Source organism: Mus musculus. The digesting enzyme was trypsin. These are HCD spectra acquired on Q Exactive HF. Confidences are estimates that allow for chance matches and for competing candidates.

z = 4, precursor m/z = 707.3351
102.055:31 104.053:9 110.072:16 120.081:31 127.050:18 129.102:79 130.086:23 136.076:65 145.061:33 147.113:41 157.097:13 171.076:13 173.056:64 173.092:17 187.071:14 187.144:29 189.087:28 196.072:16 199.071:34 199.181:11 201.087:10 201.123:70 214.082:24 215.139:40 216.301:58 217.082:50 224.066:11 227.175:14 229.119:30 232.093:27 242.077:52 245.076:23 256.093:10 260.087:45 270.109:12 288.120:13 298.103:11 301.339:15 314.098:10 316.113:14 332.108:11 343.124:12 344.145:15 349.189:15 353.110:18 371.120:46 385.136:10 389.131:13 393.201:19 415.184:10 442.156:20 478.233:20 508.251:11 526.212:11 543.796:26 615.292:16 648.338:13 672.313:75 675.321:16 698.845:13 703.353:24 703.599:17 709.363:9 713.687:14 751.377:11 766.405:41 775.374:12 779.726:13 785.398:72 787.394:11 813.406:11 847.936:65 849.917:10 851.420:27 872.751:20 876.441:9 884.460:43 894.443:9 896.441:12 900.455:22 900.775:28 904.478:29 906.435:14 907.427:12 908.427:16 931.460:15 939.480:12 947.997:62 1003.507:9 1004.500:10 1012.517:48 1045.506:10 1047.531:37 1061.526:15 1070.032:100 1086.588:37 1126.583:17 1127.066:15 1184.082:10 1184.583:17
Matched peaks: 147.113 is y1, 349.189 is y3, 478.233 is y4, 615.292 is y5, 672.313 is y6, 785.398 is y7, 393.201 is y7^2+, 884.460 is y8, 1047.531 is y9, 766.405 is y13^2+, 847.936 is y14^2+, 904.478 is y15^2+, 947.997 is y16^2+, 1012.517 is y17^2+, 1070.032 is y18^2+, 713.687 is y18^3+, 1126.583 is y19^2+, 751.377 is y19^3+, 1184.082 is y20^2+, 813.406 is y21^3+, 173.056 is b2, 260.087 is b3, 389.131 is b4, 129.102 is y1-H2O, 130.086 is y1-NH3, 939.480 is y16-NH3^2+, 1003.507 is y17-H2O^2+, 1061.526 is y18-NH3^2+, 242.077 is b3-H2O, 371.120 is b4-H2O, 442.156 is b5-H2O, 145.061 is a2, 232.093 is a3, 173.092 is internal-EA-CO, 187.071 is internal-AD, 189.087 is internal-SE-CO, 199.071 is internal-SE-H2O, 201.087 is internal-EA, 201.123 is internal-SL, 217.082 is internal-SE, 229.119 is internal-DI, 245.076 is internal-DE, 270.109 is internal-SEA-H2O, 288.120 is internal-SEA, 298.103 is internal-EAD-H2O, 314.098 is internal-DES-H2O, 316.113 is internal-EAD, 332.108 is internal-DES, 344.145 is internal-DID, 415.184 is internal-ADID, 102.055 is Imm-E, 104.053 is Imm-M, 110.072 is Imm-H, 136.076 is Imm-Y, 1184.583 is y20^2+ M+1
Candidates, best first: {"N[Deamidated]GSEADIDESLYSRQLYVLGHEAMK": 0.98}
PTMs: deamidation on N1 | Molecular formula: C121H188N32O44S | Monoisotopic mass: 2825.3178 Da | Matched intensity: 68% | Cleavages seen: 19 of 24 | Protein match: Ubiquitin-like modifier-activating enzyme 1 (Uba1, Q02053) | Protein's organism: Mus musculus | Measured neutral mass: 2825.311 Da